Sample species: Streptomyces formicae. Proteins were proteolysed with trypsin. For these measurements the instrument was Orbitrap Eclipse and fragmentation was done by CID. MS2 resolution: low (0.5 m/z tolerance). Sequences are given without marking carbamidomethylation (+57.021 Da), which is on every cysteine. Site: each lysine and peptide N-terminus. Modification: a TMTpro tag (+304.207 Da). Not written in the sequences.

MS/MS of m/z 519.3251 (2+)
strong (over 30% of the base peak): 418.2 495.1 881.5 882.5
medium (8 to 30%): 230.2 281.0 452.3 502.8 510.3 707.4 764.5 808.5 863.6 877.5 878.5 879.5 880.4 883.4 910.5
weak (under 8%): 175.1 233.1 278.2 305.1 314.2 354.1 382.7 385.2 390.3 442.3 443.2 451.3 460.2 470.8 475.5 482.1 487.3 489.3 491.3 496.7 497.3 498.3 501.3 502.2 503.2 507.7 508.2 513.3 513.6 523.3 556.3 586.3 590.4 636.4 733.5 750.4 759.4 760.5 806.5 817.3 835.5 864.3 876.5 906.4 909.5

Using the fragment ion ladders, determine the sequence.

The precursor at m/z 519.3251 with charge 2+ has a neutral mass of 1036.636 Da.

b series | from N-terminus | start H+ (1.007):
b1 452.3: +451.3 = F with the terminal +304.21
b2 523.3: +71.0 = A
b3 636.4: +113.1 = L/I
b4 707.4: +71.0 = A
b5 764.5: +57.1 = G
b6 863.6: +99.1 = V
What is left from the last b ion to MH+ less water: 156.0 = R

Match = FALAGVR, mass (calc.) = 1036.635 Da. Caveat: nothing in these steps tells L from I.

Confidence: very strong
Labelled peaks: 175.1 (y1), 314.2 (y3-NH3), 452.3 (b1), 497.3 (y5-H2O), 498.3 (y5-NH3), 510.3 (parent-H2O^2), 523.3 (b2), 586.3 (y6), 636.4 (b3), 707.4 (b4), 764.5 (b5), 863.6 (b6)